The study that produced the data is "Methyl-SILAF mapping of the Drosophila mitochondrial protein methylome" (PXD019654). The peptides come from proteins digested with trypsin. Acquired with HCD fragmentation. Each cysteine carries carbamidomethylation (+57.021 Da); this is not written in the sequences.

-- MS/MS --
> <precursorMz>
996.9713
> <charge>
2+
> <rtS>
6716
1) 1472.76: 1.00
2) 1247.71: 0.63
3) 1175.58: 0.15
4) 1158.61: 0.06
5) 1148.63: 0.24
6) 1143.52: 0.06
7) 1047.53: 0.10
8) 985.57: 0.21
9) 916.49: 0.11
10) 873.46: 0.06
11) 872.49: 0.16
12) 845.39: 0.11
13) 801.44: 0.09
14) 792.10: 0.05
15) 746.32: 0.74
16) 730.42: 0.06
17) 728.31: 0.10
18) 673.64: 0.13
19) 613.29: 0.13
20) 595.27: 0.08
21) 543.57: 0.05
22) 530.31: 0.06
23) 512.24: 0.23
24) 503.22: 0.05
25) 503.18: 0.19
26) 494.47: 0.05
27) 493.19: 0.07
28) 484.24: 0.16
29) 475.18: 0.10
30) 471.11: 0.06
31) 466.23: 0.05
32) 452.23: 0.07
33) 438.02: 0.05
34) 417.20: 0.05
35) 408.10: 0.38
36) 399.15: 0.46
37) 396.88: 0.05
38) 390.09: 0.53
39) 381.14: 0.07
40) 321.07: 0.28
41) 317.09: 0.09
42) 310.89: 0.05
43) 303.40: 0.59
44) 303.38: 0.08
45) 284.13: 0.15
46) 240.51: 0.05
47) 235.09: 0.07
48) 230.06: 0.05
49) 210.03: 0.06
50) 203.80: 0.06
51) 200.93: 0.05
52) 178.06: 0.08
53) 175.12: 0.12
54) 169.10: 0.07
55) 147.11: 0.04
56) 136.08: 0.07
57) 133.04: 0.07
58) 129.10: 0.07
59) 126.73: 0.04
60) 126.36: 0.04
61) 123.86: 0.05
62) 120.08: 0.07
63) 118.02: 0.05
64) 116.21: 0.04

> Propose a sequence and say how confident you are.
CCSIPSLQMGETVANVAR - 0.99

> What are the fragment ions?
y1 = 175.12; y5 = 530.31; y7 = 730.42; y9 = 916.49; y10 = 1047.53; y11 = 1175.58; y14 = 1472.76; b2 = 321.07; b3 = 408.10; b3-H2O = 390.09; b4-H2O = 503.18; a1 = 133.04

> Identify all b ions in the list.
b2 and b3.

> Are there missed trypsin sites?
None.

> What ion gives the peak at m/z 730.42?
What appears at m/z 730.42 is y7, namely the last 7 residues (TVANVAR), charge 1+.

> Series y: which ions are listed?
y1, y5, y7, y9, y10, y11 and y14.